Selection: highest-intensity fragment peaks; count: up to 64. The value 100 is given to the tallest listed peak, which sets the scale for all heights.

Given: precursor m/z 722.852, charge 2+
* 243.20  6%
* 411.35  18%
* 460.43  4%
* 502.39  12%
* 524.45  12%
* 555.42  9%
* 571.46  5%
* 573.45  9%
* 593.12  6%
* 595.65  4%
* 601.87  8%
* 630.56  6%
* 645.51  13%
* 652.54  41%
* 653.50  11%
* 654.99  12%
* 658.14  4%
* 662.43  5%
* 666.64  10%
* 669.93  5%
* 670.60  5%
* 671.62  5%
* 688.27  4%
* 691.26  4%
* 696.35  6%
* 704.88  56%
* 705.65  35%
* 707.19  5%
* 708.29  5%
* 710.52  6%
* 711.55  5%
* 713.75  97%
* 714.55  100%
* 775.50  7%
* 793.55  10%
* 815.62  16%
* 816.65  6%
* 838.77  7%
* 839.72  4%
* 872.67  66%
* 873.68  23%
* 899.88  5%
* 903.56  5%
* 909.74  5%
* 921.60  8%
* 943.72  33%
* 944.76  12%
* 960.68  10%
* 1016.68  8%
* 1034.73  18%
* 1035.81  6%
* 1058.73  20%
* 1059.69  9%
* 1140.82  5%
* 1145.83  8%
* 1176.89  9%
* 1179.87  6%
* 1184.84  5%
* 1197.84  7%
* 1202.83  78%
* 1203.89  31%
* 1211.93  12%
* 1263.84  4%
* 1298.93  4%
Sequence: LEGSDAGYGAIYTK - 0.99
Mods: none | Share of listed intensity explained: 63% | Bond coverage: 13 of 13 | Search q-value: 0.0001 | Observed mass: 1443.689 Da
Fragment assignments: 411.35: y3, 524.45: y4, 595.65: y5, 652.54: y6, 815.62: y7, 872.67: y8, 943.72: y9, 1058.73: y10, 1145.83: y11, 1202.83: y12, 666.64: y13^2, 243.20: b2, 502.39: b5, 573.45: b6, 630.56: b7, 793.55: b8, 921.60: b10, 1034.73: b11, 1197.84: b12, 1298.93: b13, 1184.84: y12-H2O, 555.42: b6-H2O, 775.50: b8-H2O, 903.56: b10-H2O, 1016.68: b11-H2O, 1179.87: b12-H2O, 713.75: precursor-H2O^2, 653.50: y6 iso1, 816.65: y7 iso1, 873.68: y8 iso1, 944.76: y9 iso1, 1035.81: b11 iso1, 1059.69: y10 iso1, 1203.89: y12 iso1

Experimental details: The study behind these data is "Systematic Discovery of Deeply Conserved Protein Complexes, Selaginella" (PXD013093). The sample originates from Selaginella moellendorffii. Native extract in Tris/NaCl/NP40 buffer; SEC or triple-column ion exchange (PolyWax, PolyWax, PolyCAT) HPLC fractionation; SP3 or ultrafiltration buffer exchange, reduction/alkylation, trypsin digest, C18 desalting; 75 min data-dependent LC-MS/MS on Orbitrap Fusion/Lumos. The sample: run type: fraction series; material: green tissue; extract: native protein extract, size exclusion chromatography; fraction: SEC fraction 20. Enzyme used for proteolysis: trypsin. Instrument for these spectra: Orbitrap Fusion Lumos. MS2 resolution: low (0.5 m/z tolerance).